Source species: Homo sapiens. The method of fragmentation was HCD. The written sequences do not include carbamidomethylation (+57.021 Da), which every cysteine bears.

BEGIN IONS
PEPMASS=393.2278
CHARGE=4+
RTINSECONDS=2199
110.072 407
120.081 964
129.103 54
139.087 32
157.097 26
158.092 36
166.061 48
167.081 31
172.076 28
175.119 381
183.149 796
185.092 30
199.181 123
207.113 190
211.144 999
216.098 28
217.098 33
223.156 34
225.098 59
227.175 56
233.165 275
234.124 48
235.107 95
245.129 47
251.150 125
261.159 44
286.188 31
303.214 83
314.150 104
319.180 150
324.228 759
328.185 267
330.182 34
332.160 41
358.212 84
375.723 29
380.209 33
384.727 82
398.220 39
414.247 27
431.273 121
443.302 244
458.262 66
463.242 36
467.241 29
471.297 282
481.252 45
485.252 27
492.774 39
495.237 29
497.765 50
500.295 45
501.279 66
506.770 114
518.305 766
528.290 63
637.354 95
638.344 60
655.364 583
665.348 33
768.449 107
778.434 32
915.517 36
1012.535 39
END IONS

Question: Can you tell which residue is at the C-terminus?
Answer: Arginine [R].

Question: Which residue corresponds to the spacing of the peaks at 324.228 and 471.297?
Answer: Spacing 147.069 -> phenylalanine (F), residue mass 147.068.

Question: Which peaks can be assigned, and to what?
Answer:
175.12,y1
303.21,y2
431.27,y3
518.31,y4
655.36,y5
328.19,y5^2
768.45,y6
384.73,y6^2
458.26,y7^2
211.14,b2
324.23,b3
471.30,b4
158.09,y1-NH3
286.19,y2-NH3
414.25,y3-NH3
500.30,y4-H2O
501.28,y4-NH3
637.35,y5-H2O
319.18,y5-H2O^2
375.72,y6-H2O^2
492.77,y8-H2O^2
183.15,a2
443.30,a4
157.10,PS-CO internal
167.08,PS-H2O internal
185.09,PS internal
199.18,IL-CO internal
207.11,SF-CO internal
216.10,SQ internal
217.10,SF-H2O internal
223.16,IH-CO internal
225.10,HS internal
227.18,IL internal
233.17,LF-CO internal
235.11,SF internal
245.13,FP internal
251.15,IH internal
261.16,LF internal
314.15,FPS-H2O internal
332.16,FPS internal
358.21,LFP internal
398.22,FIH internal
481.25,HSQK internal
485.25,SFIH internal
110.07,Imm-H
120.08,Imm-F

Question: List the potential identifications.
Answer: PILFPSFIHSQKR
Conf.: 99%

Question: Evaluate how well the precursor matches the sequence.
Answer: The calculated value is m/z 393.2280, and the resulting error is -0.4 ppm.

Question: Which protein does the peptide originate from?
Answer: Catalase (CAT, P04040), residues 158 to 170.

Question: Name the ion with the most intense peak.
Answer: mz=211.144; ion=b2; description=the first 2 residues (PI), charge 1+

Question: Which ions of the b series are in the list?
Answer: b2, b3 and b4.